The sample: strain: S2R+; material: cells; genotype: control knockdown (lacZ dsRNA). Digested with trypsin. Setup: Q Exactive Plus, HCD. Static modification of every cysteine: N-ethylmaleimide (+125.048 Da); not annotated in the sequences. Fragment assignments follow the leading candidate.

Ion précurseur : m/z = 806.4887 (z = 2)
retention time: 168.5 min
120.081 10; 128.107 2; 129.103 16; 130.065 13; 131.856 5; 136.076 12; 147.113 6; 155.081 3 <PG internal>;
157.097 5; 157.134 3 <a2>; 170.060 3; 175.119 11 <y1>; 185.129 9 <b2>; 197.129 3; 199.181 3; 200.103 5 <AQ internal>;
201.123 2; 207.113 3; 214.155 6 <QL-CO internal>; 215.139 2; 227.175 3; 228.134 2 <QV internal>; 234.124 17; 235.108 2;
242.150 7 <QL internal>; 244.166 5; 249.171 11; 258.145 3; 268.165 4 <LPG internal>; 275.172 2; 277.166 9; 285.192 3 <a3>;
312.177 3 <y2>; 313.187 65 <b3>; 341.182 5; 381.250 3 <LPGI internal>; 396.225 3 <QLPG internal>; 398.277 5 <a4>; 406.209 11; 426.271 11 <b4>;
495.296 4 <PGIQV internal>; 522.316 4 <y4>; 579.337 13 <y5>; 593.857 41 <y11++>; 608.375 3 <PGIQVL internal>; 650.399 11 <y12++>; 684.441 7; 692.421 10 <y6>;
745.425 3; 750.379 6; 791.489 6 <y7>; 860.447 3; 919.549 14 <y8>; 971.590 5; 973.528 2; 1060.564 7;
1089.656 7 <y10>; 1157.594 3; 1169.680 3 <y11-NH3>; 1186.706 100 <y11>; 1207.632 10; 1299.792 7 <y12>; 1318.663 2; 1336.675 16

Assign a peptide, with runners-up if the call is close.
1. LAQLPGIQVLGPIHR (confident)

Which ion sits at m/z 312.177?
The peak at m/z 312.177 is assigned to y2, which represents the last 2 residues (HR), charge 1+.

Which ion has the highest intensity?
The peak at m/z 1186.706 is assigned to y11, which represents the last 11 residues (PGIQVLGPIHR), charge 1+.

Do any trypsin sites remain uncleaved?
Zero.

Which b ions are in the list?
b2, b3 and b4.